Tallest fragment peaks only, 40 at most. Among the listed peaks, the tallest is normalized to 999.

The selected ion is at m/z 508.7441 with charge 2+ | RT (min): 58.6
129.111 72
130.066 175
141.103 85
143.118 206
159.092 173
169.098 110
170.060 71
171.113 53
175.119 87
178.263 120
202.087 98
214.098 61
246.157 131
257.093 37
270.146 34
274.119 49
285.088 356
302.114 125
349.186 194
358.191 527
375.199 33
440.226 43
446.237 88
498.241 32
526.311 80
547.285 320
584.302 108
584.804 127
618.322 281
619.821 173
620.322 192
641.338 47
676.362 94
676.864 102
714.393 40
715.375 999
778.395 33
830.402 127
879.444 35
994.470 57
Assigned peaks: 715.38: y7 | 358.19: y7^2 | 547.29: y5 | 618.32: y6 | 349.19: y7-H2O^2 | 159.09: imm(W) | 246.16: y2 | 830.40: y8 | 302.11: b2 | 169.10: int PA | 446.24: y4 | 175.12: y1 | 141.10: int PA-CO | 274.12: a2 | 270.15: int PAT | 375.20: y3
Best candidate: WDPATAQ[Deamidated]AR (prob. 99%)
Modified residues: deamidation on Q7 | Chemical formula: C44H65N13O15 | Precursor error: +1.3 ppm | Bond coverage: 8 of 8 | From protein: Xylose ABC transporter, substrate-binding protein (chvE, Q2K5F5) | Precursor neutral mass: 1015.474 Da | Order not shown by the fragments: none

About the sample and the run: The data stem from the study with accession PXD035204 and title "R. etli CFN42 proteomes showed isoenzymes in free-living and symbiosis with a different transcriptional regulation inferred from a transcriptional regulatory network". The sample under study is from Rhizobium etli CFN 42. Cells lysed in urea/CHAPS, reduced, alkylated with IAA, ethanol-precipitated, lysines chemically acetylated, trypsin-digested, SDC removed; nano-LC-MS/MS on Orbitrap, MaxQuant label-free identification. The digest was prepared with trypsin. Note that the data were acquired on LTQ with HCD fragmentation.